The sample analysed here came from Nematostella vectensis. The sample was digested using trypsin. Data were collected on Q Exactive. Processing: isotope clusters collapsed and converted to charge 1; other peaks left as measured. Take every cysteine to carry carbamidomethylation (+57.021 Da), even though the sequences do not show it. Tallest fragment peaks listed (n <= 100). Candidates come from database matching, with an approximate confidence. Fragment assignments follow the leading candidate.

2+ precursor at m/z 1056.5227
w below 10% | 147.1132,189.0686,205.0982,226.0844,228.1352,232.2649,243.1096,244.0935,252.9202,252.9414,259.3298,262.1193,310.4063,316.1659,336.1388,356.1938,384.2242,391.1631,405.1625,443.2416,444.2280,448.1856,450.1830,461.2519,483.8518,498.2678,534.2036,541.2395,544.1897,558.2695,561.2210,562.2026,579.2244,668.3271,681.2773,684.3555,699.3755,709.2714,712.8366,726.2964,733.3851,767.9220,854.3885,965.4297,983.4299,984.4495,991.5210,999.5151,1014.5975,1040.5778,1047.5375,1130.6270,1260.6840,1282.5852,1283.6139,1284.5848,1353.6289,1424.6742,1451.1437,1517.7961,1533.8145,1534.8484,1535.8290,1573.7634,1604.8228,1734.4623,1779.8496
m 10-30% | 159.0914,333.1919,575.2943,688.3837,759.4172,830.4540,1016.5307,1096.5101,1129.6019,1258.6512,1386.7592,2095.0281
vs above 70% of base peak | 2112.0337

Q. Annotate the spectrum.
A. 147.1132 is y1, 159.0914 is imm. W, 189.0686 is b2, 205.0982 is GF internal, 226.0844 is NE-H2O internal, 228.1352 is LN internal, 243.1096 is NQ internal, 244.0935 is NE internal, 262.1193 is FN internal, 316.1659 is y2-NH3, 333.1919 is y2, 336.1388 is b3, 356.1938 is LNQ internal, 391.1631 is FNE internal, 443.2416 is y3-H2O, 444.2280 is y3-NH3, 448.1856 is GFNE internal, 450.1830 is b4, 461.2519 is y3, 558.2695 is y4-NH3, 561.2210 is b5-H2O, 562.2026 is b5-NH3, 575.2943 is y4, 579.2244 is b5, 688.3837 is y5, 709.2714 is b6-NH3, 712.8366 is b12^2, 726.2964 is b6, 759.4172 is y6, 830.4540 is y7, 854.3885 is b7, 965.4297 is b8-H2O, 983.4299 is b8, 999.5151 is y8-NH3, 1016.5307 is y8, 1096.5101 is b9, 1129.6019 is y9, 1258.6512 is y10, 1282.5852 is b10, 1353.6289 is b11, 1386.7592 is y11, 1424.6742 is b12, 1533.8145 is y12, 1779.8496 is b15, 2112.0337 is precursor

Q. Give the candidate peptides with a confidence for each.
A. MGFNEFKELWAALNQWK, 99%

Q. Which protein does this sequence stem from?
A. EF-hand domain-containing protein (NEMVEDRAFT_v1g81972, A7RI54), residues 59 to 75.